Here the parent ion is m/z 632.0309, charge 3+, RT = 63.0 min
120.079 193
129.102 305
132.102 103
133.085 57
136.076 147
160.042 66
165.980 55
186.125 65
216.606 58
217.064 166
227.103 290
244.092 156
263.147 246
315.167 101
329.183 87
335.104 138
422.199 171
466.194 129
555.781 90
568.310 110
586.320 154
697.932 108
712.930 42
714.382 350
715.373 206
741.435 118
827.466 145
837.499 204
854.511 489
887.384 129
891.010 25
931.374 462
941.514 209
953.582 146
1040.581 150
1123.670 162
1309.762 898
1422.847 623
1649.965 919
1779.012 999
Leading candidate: KDAGTIAGLNVLRIINEP, probability 99%
Modifications: none | Chemical formula: C83H144N24O26 | Error: +1.3 ppm | Protein: Heat shock cognate 71 kDa protein (HSPA8, P11142) | Observed mass: 1893.071 Da | Stretches of unproven order: K1-A3, G4-I6, I15-N16
Assigned peaks:
* 741.435 = y(6)
* 854.511 = y(7)
* 953.582 = y(8)
* 315.167 = b(3)
* 586.320 = b(6)
* 329.183 = b(7)(2+)
* 714.382 = b(8)
* 827.466 = b(9)
* 941.514 = b(10)
* 1040.581 = b(11)
* 1309.762 = b(13)
* 1422.847 = b(14)
* 1649.965 = b(16)
* 1779.012 = b(17)
* 227.103 = b(2)-NH3
* 568.310 = b(6)-H2O
* 244.092 = int NE

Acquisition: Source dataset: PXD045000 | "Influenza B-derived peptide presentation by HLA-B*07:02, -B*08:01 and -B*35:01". The sample under study is from Homo sapiens. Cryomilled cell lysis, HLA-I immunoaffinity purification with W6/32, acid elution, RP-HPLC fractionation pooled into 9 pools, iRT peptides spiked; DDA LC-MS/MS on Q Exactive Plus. Experimental condition: strain: C1R.B*07:02; material: B-lymphoblastoid cells; genotype: transfected with HLA-B*07:02; treatment: uninfected; extract: HLA class I peptides immunopurified with W6/32 antibody; fraction: pool 7. No protease was added before measurement.